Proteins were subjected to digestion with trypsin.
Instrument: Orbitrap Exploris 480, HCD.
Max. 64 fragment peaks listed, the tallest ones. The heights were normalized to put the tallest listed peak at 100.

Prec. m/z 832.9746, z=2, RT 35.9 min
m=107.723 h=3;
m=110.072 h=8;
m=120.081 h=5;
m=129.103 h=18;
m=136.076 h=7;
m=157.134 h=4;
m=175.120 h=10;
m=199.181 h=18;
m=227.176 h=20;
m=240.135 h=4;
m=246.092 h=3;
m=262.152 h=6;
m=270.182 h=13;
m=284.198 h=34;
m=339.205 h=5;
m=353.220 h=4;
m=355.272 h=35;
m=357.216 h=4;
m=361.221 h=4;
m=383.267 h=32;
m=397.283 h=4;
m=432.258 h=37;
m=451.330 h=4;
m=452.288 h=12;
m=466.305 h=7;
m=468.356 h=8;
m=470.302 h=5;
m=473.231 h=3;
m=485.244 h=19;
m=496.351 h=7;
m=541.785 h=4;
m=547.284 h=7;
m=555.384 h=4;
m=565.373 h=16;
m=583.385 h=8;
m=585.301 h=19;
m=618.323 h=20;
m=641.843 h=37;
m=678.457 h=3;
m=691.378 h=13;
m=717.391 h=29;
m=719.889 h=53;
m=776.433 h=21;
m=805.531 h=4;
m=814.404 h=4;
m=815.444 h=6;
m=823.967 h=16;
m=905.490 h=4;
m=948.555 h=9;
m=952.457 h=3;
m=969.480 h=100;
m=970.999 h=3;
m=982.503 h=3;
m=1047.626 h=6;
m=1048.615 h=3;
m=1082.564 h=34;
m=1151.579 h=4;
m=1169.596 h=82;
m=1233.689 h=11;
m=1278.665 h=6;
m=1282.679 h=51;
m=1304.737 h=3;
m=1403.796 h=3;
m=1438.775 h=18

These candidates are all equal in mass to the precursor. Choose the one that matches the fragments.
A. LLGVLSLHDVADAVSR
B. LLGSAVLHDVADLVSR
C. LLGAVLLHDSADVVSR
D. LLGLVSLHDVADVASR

A
How many b and y ions does each candidate match? 29 for A, 11 for B, 11 for C and 25 for D.

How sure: confident, 99%
Marked peaks:
- 110.072: imm. H
- 175.120: y1
- 199.181: a2
- 227.176: b2
- 262.152: y2
- 270.182: internal-LGV
- 284.198: b3
- 355.272: a4
- 357.216: internal-GVLS
- 361.221: y3
- 383.267: b4
- 432.258: y4
- 468.356: a5
- 485.244: y9²⁺
- 496.351: b5
- 541.785: y10²⁺
- 547.284: y5
- 565.373: b6-H2O
- 583.385: b6
- 585.301: y11²⁺
- 618.323: y6
- 641.843: y12²⁺
- 678.457: b7-H2O
- 691.378: y13²⁺
- 717.391: y7
- 719.889: y14²⁺
- 776.433: y15²⁺
- 814.404: y8-H2O
- 823.967: p-H2O²⁺
- 948.555: b9
- 952.457: y9-NH3
- 969.480: y9
- 1047.626: b10
- 1082.564: y10
- 1151.579: y11-H2O
- 1169.596: y11
- 1233.689: b12
- 1282.679: y12
- 1304.737: b13
- 1403.796: b14
- 1438.775: y14